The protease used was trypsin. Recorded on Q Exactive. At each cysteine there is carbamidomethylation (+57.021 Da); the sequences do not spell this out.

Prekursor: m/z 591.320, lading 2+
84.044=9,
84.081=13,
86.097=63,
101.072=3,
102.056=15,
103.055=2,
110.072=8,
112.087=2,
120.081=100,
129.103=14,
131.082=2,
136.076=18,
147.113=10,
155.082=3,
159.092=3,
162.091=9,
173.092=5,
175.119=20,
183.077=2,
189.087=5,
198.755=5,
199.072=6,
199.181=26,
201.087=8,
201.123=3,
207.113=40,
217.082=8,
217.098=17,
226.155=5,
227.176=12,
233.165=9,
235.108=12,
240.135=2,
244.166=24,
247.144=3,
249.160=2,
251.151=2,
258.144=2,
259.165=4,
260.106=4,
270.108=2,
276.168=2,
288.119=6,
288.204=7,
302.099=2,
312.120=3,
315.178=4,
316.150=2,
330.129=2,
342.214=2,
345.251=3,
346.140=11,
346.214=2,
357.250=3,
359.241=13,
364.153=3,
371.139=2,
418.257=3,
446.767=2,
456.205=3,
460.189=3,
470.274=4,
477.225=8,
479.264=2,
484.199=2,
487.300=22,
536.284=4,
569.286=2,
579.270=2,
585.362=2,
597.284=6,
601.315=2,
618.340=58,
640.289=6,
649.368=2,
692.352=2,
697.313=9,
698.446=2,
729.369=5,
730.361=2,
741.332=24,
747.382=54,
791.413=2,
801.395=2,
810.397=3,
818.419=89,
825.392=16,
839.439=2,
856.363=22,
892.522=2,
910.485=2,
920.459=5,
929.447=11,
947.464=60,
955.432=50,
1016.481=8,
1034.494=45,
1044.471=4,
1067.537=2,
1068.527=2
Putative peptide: ASMGHLIDLPK - 0.90
PTMs: none
Calculated monoisotopic mass: 1180.6274 Da
Share of listed intensity explained: 17%
Neutral mass: 1180.625 Da
Peak labels:
mz,ion
84.081,K-NH3 immonium
86.097,L/I immonium
110.072,H immonium
129.103,y1-H2O
131.082,a2
147.113,y1
226.155,y2-H2O
244.166,y2
357.250,y3
418.257,y7²⁺
446.767,y8²⁺
456.205,a5
484.199,b5
569.286,a6
579.270,b6-H2O
585.362,y5
597.284,b6
692.352,b7-H2O
698.446,y6
825.392,b8
892.522,y8
920.459,b9-H2O
Looks chimeric with: FSEAEMQALR (2+), giving y1 175.119, b2 235.108, y2 288.204, y3 359.241, b3 364.153, y4 487.300, y5 618.340, y6 747.382, y7 818.419, y8 947.464, y9 1034.494